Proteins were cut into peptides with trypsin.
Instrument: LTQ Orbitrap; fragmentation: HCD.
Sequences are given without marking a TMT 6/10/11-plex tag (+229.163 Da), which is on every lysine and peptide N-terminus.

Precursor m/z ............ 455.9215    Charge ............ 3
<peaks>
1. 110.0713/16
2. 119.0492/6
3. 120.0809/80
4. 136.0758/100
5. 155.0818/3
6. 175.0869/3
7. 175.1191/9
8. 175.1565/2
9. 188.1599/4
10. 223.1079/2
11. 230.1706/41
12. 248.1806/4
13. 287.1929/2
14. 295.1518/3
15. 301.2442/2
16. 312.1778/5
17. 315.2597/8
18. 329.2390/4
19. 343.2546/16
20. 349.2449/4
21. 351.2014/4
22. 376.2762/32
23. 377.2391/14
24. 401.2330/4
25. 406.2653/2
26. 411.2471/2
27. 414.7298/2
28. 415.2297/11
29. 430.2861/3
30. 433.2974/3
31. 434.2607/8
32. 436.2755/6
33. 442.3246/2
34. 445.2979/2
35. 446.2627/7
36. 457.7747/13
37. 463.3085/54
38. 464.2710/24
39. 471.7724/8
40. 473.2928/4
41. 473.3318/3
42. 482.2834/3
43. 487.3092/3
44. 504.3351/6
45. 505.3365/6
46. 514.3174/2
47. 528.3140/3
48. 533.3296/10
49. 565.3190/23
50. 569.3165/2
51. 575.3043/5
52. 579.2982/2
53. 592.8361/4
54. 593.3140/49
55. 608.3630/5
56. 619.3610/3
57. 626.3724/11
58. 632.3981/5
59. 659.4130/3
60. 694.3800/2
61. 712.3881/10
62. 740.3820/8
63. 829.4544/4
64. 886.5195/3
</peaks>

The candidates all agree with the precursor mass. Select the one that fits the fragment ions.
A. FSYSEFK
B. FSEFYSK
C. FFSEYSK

B fits best. Matched ions (b and y): 3 for A, 7 for B and 5 for C.

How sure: confident, 99%
Marked peaks:
136.0758: imm(Y)
120.0809: imm(F)
463.3085: y2
593.3140: b3
230.1706: tag ion
376.2762: y1
464.2710: b2
565.3190: a3
377.2391: b1
626.3724: y3
712.3881: a4
740.3820: b4
446.2627: b2-H2O
436.2755: a2
575.3043: b3-H2O
608.3630: y3-H2O
349.2449: a1
445.2979: y2-H2O
Looks chimeric with: RWEQLLEASAVHR (4+), giving y1 175.1191, y2 312.1778, y3 411.2471, y4 482.2834, y5 569.3165, b4 829.4544